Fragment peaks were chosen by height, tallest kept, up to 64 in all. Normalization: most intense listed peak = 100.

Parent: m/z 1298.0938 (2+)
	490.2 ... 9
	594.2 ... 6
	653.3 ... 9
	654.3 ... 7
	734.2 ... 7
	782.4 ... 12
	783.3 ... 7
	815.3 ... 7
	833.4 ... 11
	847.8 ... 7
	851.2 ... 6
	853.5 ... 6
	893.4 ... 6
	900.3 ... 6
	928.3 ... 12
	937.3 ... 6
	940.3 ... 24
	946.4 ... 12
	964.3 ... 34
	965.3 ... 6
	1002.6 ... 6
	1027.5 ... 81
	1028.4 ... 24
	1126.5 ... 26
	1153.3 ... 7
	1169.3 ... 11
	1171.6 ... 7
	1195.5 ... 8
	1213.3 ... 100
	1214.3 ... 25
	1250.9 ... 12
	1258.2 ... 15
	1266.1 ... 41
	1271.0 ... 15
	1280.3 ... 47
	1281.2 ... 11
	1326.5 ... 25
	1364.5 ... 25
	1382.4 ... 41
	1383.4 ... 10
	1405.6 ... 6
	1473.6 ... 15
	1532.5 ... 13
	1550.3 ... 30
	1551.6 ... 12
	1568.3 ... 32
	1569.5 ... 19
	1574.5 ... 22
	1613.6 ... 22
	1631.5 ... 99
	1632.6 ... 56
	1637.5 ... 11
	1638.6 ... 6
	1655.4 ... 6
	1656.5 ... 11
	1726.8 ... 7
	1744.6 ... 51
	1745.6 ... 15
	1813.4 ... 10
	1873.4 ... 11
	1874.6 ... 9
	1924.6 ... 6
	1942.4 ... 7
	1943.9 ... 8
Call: AVSEM(ox)STEIGTM(ox)ISVSSAEYGTNAK
Estimated confidence: confident
PTMs: oxidation on M5 and oxidation on M12
Precursor mass error: +0.1 ppm
Intensity explained: 72%
Observed mass: 2594.173 Da
Residues whose order the peaks leave open: A1-S3, E4-T7, S17-A18, G21-K25
Explained peaks: y_5 at 490.2, y_6 at 653.3, y_7 at 782.4, y_9 at 940.3, y_10 at 1027.5, y_11 at 1126.5, y_12 at 1213.3, y_13 at 1326.5, y_14 at 1473.6, y_15 at 1574.5, y_16 at 1631.5, y_17 at 1744.6, y_18 2+ at 937.3, y_22 2+ at 1169.3, b_8 at 851.2, b_9 at 964.3, b_13 at 1382.4, b_15 at 1568.3, b_16 at 1655.4, y_12-H2O at 1195.5, y_16-H2O at 1613.6, y_17-H2O at 1726.8, y_18-H2O 2+ at 928.3, b_9-H2O at 946.4, b_13-H2O at 1364.5, b_16-H2O at 1637.5, b_19-H2O at 1924.6, y_7 M+1 at 783.3, b_9 M+1 at 965.3, y_10 M+1 at 1028.4, y_12 M+1 at 1214.3, b_13 M+1 at 1383.4, b_15 M+1 at 1569.5, y_16 M+1 at 1632.6, b_16-H2O M+1 at 1638.6, y_17 M+1 at 1745.6

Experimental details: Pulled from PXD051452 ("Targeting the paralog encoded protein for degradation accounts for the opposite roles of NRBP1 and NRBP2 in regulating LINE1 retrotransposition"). The specimen is from Homo sapiens. Cleavage enzyme: trypsin. MS2 resolution: low (0.5 m/z tolerance).